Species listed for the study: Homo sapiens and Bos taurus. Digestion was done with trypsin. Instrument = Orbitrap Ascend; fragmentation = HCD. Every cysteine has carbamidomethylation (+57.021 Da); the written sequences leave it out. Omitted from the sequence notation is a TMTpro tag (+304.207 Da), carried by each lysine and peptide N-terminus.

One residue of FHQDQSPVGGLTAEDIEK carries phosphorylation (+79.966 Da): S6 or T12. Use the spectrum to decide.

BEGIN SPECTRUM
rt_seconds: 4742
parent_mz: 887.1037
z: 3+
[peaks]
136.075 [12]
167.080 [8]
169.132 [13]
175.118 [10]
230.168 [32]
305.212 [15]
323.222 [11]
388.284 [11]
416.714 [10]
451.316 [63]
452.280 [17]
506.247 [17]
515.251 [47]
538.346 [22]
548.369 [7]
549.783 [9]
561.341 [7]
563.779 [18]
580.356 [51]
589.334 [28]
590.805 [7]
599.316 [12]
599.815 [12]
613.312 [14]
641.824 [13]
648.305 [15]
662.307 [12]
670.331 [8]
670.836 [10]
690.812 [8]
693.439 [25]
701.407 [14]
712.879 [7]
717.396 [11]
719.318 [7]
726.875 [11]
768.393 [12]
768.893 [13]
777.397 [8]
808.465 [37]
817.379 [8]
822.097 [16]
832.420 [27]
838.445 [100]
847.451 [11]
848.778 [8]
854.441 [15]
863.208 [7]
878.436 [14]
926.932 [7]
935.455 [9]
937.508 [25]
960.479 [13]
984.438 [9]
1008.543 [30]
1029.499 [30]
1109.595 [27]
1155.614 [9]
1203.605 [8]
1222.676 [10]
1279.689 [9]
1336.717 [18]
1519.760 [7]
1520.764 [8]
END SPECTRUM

Looking at b8^2 at 662.307, y7 at 1109.595 and y10 at 1336.717, the match is with S6, not with T12. Position of the modification: S6. Written out: FHQDQS[+79.9663]PVGGLTAEDIEK.

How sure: secure
Labelled peaks: 451.316 [y1]; 580.356 [y2]; 693.439 [y3]; 808.465 [y4]; 937.508 [y5]; 1008.543 [y6]; 1109.595 [y7]; 1222.676 [y8]; 1279.689 [y9]; 1336.717 [y10]; 452.280 [b1]; 589.334 [b2]; 717.396 [b3]; 832.420 [b4]; 416.714 [b4^2]; 960.479 [b5]; 662.307 [b8^2]; 690.812 [b9^2]; 719.318 [b10^2]; 1029.499 [b6-H3PO4]; 515.251 [b6-H3PO4^2]; 563.779 [b7-H3PO4^2]; 613.312 [b8-H3PO4^2]; 641.824 [b9-H3PO4^2]; 670.331 [b10-H3PO4^2]; 726.875 [b11-H3PO4^2]; 777.397 [b12-H3PO4^2]; 817.379 [b12-H2O^2]; 561.341 [a2]; 854.441 [precursor-H3PO4^3]; 305.212 [tag ion]; 670.836 [b10-H3PO4^2 isotope]